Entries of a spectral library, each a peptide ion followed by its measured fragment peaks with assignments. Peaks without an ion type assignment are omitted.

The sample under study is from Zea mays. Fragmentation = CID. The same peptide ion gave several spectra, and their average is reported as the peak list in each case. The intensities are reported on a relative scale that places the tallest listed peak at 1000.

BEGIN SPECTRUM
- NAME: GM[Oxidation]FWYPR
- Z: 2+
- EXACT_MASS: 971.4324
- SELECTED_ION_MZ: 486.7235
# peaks
272.167 39 "y2"; 324.132 46 "a3"; 435.227 303 "y3"; 454.715 91 "prec-CH4SO++"; 474.211 77 "b4-CH4SO"
621.303 528 "y4"; 768.372 1000 "y5"
END SPECTRUM
Match confidence: very strong

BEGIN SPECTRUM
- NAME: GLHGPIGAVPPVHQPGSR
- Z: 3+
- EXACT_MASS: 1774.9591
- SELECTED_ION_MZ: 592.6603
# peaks
226.111 94 "int QP"; 341.166 188 "y6++"; 365.185 214 "b4"; 416.217 411 "y4"; 487.754 635 "y9++"
528.761 218 "y10-NH3++"; 535.947 268 "y16+++"; 537.283 190 "y10++"; 544.274 437 "y5"; 632.340 278 "b7"
675.382 112 "a8"; 681.333 471 "y6"; 703.375 371 "b8"; 704.388 121 "b8 M+1"; 706.378 126 "y14++"
734.895 99 "y15++"; 802.449 1000 "b9"; 877.449 740 "y8"; 888.468 257 "prec++"; 974.503 886 "y9"
END SPECTRUM
Match confidence: very strong

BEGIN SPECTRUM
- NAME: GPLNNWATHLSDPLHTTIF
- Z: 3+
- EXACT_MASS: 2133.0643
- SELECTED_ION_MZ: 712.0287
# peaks
268.165 289 "b3"; 496.242 621 "b5"; 552.773 330 "b10++"; 553.270 394 "b10++ M+1"; 596.278 274 "b11++"
644.796 248 "b12-H2O++"; 653.803 341 "b12++"; 654.307 353 "b12++ M+1"; 691.347 422 "y12++"; 706.009 516 "prec-H2O+++"
736.336 627 "b7-NH3"; 819.916 309 "y14++"; 820.411 552 "y14++ M+1"; 828.457 828 "y7"; 877.921 338 "b16++"
919.431 549 "b17-H2O++"; 933.955 1000 "y16++"; 976.491 351 "b18-NH3++"; 984.987 481 "b18++"; 985.475 533 "b18++ M+1"
990.476 356 "y17++"; 990.994 380 "y17++ M+1"
END SPECTRUM
Match confidence: very strong